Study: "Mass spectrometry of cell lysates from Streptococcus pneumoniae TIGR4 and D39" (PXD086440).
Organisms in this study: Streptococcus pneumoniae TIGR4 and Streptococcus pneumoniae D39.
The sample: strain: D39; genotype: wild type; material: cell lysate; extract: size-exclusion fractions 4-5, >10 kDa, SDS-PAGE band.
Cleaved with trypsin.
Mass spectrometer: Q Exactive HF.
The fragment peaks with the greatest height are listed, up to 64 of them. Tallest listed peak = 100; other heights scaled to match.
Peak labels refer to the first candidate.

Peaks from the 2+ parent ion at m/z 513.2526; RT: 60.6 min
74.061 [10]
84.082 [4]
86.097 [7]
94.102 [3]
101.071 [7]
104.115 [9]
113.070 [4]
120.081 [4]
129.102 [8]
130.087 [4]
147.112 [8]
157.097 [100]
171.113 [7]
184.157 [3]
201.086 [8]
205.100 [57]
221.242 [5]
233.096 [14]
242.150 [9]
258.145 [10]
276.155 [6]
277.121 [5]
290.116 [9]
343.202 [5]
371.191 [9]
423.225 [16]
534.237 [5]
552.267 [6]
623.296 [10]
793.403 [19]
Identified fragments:
- y1 +K, 147.112
- y2 +E, 276.155
- y3 +F, 423.225
- y4 +E, 552.267
- y5 +A, 623.296
- y7 +GL, 793.403
- b2 +TM, 233.096
- b3 +G, 290.116
- y1-H2O, 129.102
- y1-NH3, 130.087
- y2-H2O, 258.145
- a1, 74.061
- a2, 205.100
- int GL, 171.113
- int AE, 201.086
- int GLA, 242.150
- int EF, 277.121
- int GLAE, 371.191
- imm(K-NH3), 84.082
- imm(L/I), 86.097
- imm(F), 120.081
Proposed peptides:
  TMGLAEFEK (confidence 0.99)
Modified residues: none
Monoisotopic mass: 1024.4899 Da
Precursor error: +0.7 ppm
Explained intensity: 62%
Bonds covered: 7 of 8
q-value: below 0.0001
Source protein: Phosphopentomutase (deoB, Q04L81)
Organism: Streptococcus pneumoniae
Observed mass: 1024.491 Da
Stretches of unproven order: T1-M2